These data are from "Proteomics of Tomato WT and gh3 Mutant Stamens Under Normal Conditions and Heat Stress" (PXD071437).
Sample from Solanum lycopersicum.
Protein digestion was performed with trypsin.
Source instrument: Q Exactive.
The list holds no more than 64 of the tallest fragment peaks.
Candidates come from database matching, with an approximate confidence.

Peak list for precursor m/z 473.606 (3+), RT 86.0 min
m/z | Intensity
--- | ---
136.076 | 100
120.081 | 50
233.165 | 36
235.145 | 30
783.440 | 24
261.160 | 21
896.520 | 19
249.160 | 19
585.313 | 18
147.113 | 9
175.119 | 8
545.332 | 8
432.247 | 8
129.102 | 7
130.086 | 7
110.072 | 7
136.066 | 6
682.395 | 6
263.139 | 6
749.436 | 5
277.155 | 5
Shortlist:
- VYLFLTHLGIDK (confidence 99%)
Intensity explained: 90%
Bond coverage: 7 of 11
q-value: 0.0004
Protein match: glycine--tRNA ligase (A0A3Q7FU99)
Location: 307-318
Order not fixed by the main ion series: V1-Y2, L3-F4, G9-D11
Annotated peaks:
Y immonium 136.076
F immonium 120.081
internal-LF-CO 233.165
a2+ 235.145
y7+ 783.440
internal-LF 261.160
y8+ 896.520
internal-YL-CO 249.160
y1+ 147.113
y5+ 545.332
y4+ 432.247
y1-H2O+ 129.102
y1-NH3+ 130.086
H immonium 110.072
y6+ 682.395
b2+ 263.139
internal-YL 277.155